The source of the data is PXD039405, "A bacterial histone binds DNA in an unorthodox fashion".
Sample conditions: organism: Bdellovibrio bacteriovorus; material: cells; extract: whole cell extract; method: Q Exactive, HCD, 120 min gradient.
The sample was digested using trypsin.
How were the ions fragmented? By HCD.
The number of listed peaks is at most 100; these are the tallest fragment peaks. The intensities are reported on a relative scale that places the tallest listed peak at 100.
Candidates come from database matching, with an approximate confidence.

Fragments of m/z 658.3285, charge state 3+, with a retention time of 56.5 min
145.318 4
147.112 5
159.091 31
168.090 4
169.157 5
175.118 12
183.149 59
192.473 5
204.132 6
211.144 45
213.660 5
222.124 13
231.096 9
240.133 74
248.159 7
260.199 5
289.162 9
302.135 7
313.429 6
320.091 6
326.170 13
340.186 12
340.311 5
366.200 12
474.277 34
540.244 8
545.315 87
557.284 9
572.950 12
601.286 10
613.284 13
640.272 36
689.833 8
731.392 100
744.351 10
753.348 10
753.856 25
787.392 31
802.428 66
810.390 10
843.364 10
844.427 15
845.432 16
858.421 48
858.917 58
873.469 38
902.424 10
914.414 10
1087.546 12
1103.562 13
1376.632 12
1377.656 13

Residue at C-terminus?
Arginine (R).

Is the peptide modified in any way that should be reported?
Yes. Reportable: carbamidomethylation on K15.

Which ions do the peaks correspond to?
175.118: y_1
289.162: y_2
474.277: y_3
545.315: y_4
731.392: y_5
366.200: y_5^2
802.428: y_6
873.469: y_7
1103.562: y_9
753.348: y_13^2
858.421: y_15^2
601.286: y_10-NH3^2
744.351: y_13-H2O^2
240.133: b_2-H2O
613.284: b_12-NH3^2
183.149: PL-CO internal
211.144: PL internal
231.096: ET internal
302.135: TEA internal
340.186: PLE internal
557.284: WAK[Carbamidomethyl]N internal
159.091: immonium W
858.917: y_15^2 iso1

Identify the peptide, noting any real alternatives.
EKPLETGDTEAAWAK[Carbamidomethyl]NR (90%)